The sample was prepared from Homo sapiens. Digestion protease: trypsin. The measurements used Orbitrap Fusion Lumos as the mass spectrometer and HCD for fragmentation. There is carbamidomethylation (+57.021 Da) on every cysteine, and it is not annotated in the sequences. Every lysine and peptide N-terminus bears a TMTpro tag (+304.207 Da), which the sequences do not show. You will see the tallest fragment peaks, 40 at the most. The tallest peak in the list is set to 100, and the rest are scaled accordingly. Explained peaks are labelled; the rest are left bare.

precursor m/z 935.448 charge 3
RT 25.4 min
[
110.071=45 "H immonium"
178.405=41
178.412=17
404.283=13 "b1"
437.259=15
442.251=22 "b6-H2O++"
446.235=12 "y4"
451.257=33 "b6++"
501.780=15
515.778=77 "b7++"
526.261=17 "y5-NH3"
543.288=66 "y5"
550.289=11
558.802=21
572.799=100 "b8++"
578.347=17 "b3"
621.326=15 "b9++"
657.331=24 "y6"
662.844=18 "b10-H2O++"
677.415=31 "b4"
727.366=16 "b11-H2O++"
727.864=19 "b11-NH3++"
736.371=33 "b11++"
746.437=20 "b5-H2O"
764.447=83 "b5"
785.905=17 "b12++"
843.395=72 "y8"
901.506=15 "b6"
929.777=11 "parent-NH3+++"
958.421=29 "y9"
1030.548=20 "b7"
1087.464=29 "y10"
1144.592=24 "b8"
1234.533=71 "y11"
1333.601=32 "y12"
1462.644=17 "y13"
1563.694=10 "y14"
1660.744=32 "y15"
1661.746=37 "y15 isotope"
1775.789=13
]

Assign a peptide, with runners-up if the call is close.
VSSVSHENPTEVFEDGENPPSSR
Match confidence: 0.99

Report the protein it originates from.
Protein DOP1A (DOP1A, Q5JWR5), residues 574 to 596.

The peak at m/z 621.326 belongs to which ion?
The ion b9++ accounts for m/z 621.326: the first 9 residues (VSSVSHENP), charge 2+.

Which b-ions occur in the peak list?
b1, b3, b4, b5, b6, b7, b8, b9, b11 and b12.